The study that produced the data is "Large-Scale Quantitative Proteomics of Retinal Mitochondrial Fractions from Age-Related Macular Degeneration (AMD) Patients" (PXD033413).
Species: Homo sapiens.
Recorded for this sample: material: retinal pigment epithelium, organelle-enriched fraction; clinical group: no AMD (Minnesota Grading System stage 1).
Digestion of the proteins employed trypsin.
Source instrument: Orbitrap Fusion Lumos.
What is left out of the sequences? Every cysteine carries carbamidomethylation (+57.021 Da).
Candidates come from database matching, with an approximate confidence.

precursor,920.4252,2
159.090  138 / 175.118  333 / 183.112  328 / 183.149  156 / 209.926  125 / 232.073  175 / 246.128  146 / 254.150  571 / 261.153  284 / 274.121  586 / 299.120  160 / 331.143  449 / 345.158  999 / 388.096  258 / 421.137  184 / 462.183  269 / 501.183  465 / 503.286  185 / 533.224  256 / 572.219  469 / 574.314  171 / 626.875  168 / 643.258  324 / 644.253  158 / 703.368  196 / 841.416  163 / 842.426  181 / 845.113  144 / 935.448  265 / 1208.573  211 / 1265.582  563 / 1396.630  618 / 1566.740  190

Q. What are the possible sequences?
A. ICAVMGCIMTEALENK
Reliability: 0.99

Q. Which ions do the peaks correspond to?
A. y2 261.153, y4 503.286, y5 574.314, y6 703.368, y8 935.448, y10 1208.573, y11 1265.582, y12 1396.630, y14 1566.740, b2 274.121, b3 345.158, a2 246.128, int. CA 232.073, int. CAV 331.143, int. CAVM 462.183